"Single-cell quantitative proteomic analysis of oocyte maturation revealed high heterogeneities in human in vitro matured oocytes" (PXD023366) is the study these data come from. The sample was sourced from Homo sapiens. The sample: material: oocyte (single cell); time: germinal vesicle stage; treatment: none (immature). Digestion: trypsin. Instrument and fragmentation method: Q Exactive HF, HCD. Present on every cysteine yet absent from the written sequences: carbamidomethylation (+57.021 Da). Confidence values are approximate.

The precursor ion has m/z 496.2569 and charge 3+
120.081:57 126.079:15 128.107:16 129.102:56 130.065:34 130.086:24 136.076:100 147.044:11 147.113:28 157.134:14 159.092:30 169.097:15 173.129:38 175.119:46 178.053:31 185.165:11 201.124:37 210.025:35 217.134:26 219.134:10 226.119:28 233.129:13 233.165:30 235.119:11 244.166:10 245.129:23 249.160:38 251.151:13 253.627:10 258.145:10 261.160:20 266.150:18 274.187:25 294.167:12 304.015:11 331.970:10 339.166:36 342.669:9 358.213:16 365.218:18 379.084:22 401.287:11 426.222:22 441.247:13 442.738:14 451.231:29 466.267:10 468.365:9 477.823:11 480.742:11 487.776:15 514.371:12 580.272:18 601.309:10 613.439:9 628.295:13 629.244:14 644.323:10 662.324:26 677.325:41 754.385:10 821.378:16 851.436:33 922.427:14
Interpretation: VTPPAVTGSPEFER
Probability correct: 0.99
Alternatives: none
Modifications: none
Monoisotopic mass: 1485.7464 Da
Matched intensity: 30%
Bond coverage: 8 of 13
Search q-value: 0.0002
Protein: Microsomal glutathione S-transferase 2 (MGST2, Q99735)
Position in protein: 35-48
Residues the ladder does not order: V1-T2, P3-A5, G8-S9, F12-E13
Ions assigned:
  120.081 imm F
  173.129 a2
  175.119 y1
  201.124 b2
  226.119 y3++
  258.145 int(VTG)
  266.150 int(PPA)
  339.166 y5++
  365.218 int(PPAV)
  451.231 y3
  466.267 b5
  580.272 y4
  677.325 y5
  821.378 y7
  922.427 y8